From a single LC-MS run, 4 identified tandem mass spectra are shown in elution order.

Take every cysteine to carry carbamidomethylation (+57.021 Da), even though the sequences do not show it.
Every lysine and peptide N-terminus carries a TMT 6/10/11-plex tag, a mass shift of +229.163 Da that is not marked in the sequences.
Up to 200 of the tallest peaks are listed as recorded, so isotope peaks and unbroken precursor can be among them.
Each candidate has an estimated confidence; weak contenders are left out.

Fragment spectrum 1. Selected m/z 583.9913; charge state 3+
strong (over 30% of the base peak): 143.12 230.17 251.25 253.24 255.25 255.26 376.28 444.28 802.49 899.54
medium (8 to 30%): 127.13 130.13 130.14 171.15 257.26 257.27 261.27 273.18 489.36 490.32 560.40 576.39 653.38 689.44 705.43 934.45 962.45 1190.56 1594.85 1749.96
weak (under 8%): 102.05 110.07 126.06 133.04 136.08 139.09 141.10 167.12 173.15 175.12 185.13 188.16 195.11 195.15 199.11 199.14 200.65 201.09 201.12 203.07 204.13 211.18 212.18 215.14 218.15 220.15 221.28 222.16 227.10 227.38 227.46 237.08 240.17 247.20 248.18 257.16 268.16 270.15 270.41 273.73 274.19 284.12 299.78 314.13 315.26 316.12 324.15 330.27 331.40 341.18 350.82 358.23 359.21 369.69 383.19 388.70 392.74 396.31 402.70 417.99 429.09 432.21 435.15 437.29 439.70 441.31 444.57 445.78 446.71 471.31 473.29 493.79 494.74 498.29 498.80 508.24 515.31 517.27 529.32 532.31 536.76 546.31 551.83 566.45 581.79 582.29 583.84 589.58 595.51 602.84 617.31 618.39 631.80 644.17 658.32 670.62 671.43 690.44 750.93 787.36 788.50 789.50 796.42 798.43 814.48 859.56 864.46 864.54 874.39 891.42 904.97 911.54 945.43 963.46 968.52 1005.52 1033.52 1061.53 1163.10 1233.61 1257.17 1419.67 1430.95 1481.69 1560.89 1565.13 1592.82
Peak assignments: 102.05: E immonium, 127.13: reporter, 130.13: reporter, 130.14: reporter, 133.04: C(cam) immonium, 230.17: tag ion, 359.21: b1+, 376.28: y1+, 402.70: b4++, 489.36: y2+, 498.29: b2-NH3+, 515.31: b2+, 560.40: y3+, 658.32: b3-NH3+, 671.43: y4-H2O+, 689.44: y4+, 690.44: y4+ M+1, 787.36: b4-NH3+, 788.50: y5+, 789.50: y5+ M+1, 874.39: b5-NH3+, 891.42: b5+, 945.43: b6-NH3+, 962.45: b6+, 963.46: b6+ M+1, 1033.52: a7+, 1061.53: b7+, 1190.56: b8+, 1749.96: parent+
Putative peptide: ERCESAVEALK
How sure: good
Modified residues: only the fixed ones
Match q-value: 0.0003
Protein: Vigilin (A0A3Q2GMX5)
Species: Cyprinodon variegatus
Measured neutral mass: 1748.952 Da
Stretches of unproven order: C3-E4

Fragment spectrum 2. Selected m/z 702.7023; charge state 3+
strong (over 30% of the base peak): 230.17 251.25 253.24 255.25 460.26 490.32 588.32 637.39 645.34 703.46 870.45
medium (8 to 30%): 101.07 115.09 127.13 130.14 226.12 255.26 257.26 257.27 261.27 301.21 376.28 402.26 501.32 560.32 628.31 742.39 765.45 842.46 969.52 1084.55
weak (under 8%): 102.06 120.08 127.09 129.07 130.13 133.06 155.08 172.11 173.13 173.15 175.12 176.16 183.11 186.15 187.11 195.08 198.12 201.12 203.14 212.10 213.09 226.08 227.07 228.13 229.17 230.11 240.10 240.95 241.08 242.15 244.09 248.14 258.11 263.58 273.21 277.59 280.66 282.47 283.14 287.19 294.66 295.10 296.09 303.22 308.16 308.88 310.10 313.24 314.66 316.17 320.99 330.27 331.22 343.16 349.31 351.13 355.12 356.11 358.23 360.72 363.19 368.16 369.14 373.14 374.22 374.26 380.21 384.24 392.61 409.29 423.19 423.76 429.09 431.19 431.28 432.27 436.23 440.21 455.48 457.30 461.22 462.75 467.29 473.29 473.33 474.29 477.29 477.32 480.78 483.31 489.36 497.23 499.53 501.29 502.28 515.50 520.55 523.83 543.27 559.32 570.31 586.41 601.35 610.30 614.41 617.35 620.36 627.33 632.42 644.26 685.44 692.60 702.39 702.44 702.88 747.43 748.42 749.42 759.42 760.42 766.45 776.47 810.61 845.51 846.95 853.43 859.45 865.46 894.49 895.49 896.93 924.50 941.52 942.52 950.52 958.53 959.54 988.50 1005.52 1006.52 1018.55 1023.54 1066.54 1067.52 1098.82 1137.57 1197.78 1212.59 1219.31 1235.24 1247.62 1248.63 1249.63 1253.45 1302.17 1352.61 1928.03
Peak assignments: 101.07: Q immonium, 102.06: E immonium, 120.08: F immonium, 127.09: internal-GP-CO, 127.13: reporter, 130.13: reporter, 130.14: reporter, 155.08: internal-GP, 198.12: internal-PQ-CO, 226.12: internal-PQ, 228.13: internal-QV, 230.11: internal-EQ-CO, 230.17: tag ion, 240.10: internal-EQ-H2O, 244.09: internal-DQ, 258.11: internal-EQ, 283.14: internal-QGP, 303.22: a1+, 331.22: b1+, 343.16: internal-QVD, 355.12: internal-DQE-H2O, 373.14: internal-DQE, 376.28: y1+, 432.27: a2+, 440.21: internal-PQVD, 460.26: b2+, 473.29: y2-NH3+, 474.29: y2-NH3+ M+1, 490.32: y2+, 560.32: a3+, 570.31: b3-H2O+, 588.32: b3+, 617.35: a4+, 620.36: y3-NH3+, 627.33: b4-H2O+, 628.31: b4-NH3+, 637.39: y3+, 645.34: b4+, 742.39: b5+, 748.42: y4-NH3+, 749.42: y4-NH3+ M+1, 765.45: y4+, 766.45: y4+ M+1, 842.46: a6+, 853.43: b6-NH3+, 870.45: b6+, 894.49: y5+, 895.49: y5+ M+1, 941.52: a7+, 942.52: a7+ M+1, 969.52: b7+, 1005.52: y6-NH3+, 1006.52: y6-NH3+ M+1, 1066.54: b8-H2O+, 1067.52: b8-NH3+, 1084.55: b8+, 1137.57: y7+, 1212.59: b9+
Putative peptide: TEQGPQVDQEQFNK
How sure: firm
Modified residues: only the fixed ones
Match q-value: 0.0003
Protein: aldehyde dehydrogenase (NAD(+)) (A0A3Q2D3U8)
Species: Cyprinodon variegatus
Measured neutral mass: 2105.085 Da
Stretches of unproven order: none

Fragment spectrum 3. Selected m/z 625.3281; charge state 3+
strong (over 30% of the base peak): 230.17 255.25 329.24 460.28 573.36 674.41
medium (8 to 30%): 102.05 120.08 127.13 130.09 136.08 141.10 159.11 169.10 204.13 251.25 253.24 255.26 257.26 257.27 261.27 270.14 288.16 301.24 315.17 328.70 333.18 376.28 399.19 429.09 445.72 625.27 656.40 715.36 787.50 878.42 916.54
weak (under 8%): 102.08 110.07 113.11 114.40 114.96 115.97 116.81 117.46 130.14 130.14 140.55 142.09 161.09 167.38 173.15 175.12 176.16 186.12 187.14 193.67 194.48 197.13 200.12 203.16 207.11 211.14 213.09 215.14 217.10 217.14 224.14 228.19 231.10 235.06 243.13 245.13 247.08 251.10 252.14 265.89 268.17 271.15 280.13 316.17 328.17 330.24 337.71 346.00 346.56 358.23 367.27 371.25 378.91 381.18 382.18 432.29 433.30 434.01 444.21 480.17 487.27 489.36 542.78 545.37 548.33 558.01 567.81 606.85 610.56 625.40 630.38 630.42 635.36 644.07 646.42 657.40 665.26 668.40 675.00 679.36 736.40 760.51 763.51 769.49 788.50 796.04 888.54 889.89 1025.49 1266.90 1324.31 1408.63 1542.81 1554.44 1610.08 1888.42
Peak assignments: 120.08: F immonium, 127.13: reporter, 130.14: reporter, 130.14: reporter, 136.08: Y immonium, 230.17: tag ion, 358.23: b1+, 376.28: y1+, 548.33: y3+, 635.36: y4+, 715.36: b5+, 736.40: y5+, 878.42: b6+, 1025.49: b7+
Putative peptide: QGNADYFITSGDK
How sure: good
Modified residues: only the fixed ones
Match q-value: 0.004
Measured neutral mass: 1872.962 Da
Stretches of unproven order: G2-D5, G11-D12

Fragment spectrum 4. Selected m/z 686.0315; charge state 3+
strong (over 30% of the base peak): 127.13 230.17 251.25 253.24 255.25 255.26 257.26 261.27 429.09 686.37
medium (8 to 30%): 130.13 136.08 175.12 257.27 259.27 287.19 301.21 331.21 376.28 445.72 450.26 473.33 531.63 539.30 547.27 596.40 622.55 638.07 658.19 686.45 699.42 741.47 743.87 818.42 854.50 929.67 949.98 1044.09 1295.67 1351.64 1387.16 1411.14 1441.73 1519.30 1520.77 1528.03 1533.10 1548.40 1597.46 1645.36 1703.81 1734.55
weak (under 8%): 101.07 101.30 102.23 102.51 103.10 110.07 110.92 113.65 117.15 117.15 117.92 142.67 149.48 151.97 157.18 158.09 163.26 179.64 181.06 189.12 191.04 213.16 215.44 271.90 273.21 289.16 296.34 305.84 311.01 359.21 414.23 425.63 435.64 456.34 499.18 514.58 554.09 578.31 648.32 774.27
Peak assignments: 127.13: reporter, 130.13: reporter, 136.08: Y immonium, 158.09: y1-NH3+, 175.12: y1+, 230.17: tag ion, 273.21: a1+, 301.21: b1+, 331.21: y3++, 414.23: b2-H2O+, 547.27: b3+, 648.32: b4+, 818.42: b6+, 1295.67: y9+
Putative peptide: AMDTLGLEYGDKER
How sure: good
Modified residues: only the fixed ones
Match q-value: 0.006
Protein: Uncharacterized protein (A0A3Q2DDS5)
Species: Cyprinodon variegatus
Measured neutral mass: 2055.073 Da
Stretches of unproven order: M2-D3, L7-D11, K12-E13

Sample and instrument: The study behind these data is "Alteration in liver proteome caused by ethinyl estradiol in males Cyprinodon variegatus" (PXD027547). This one is from Cyprinodon variegatus. The digestion used trypsin. Which instrument? LTQ Orbitrap Elite.